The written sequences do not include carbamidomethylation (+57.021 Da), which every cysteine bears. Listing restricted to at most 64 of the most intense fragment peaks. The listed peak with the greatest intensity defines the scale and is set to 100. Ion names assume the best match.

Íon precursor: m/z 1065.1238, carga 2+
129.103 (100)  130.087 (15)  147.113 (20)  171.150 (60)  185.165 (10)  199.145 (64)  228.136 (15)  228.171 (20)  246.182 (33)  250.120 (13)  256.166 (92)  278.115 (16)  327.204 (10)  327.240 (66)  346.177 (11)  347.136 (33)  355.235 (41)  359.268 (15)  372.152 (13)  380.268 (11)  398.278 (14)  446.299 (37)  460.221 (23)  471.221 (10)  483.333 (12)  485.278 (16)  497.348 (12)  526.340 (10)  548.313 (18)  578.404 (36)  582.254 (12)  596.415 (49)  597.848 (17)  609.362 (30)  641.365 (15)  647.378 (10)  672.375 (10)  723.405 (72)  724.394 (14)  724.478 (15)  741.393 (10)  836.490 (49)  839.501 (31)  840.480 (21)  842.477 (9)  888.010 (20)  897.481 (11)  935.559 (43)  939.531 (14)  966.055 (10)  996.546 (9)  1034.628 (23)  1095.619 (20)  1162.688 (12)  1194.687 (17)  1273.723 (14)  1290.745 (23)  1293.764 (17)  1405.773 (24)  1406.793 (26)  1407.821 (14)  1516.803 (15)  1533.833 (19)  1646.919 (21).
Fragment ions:
m/z 147.113: y1 +K
m/z 246.182: y2 +V
m/z 359.268: y3 +I
m/z 446.299: y4 +S
m/z 609.362: y5 +Y
m/z 723.405: y6 +N
m/z 836.490: y7 +I
m/z 935.559: y8 +V
m/z 1034.628: y9 +V
m/z 1162.688: y10 +Q
m/z 1290.745: y11 +Q
m/z 1405.773: y12 +D
m/z 1533.833: y13 +Q
m/z 1646.919: y14 +L
m/z 888.010: y15++ +K
m/z 966.055: y17++ +GV
m/z 199.145: b2 +VV
m/z 256.166: b3 +G
m/z 355.235: b4 +V
m/z 483.333: b5 +K
m/z 596.415: b6 +L
m/z 724.478: b7 +Q
m/z 839.501: b8 +D
m/z 1095.619: b10 +QQ
m/z 548.313: b10++
m/z 1194.687: b11 +V
m/z 597.848: b11++
m/z 1293.764: b12 +V
m/z 647.378: b12++
m/z 842.477: b15++ +INY
m/z 129.103: y1-H2O
m/z 130.087: y1-NH3
m/z 1273.723: y11-NH3
m/z 1516.803: y13-NH3
m/z 578.404: b6-H2O
m/z 171.150: a2
m/z 228.171: a3
m/z 327.240: a4
m/z 228.136: internal-QV
m/z 250.120: internal-NY-CO
m/z 278.115: internal-NY
m/z 327.204: internal-QVV
m/z 372.152: internal-QDQ
m/z 398.278: internal-GVKL
m/z 471.221: internal-DQQV
Putative peptide: VVGVKLQDQQVVINYSIVK (very high)
Theoretical neutral mass: 2128.2256 Da | Error: +3.5 ppm | Organism: Homo sapiens | Neutral mass: 2128.233 Da

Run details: Origin (species): Homo sapiens. Enzyme used for proteolysis: trypsin. Ions fragmented via HCD.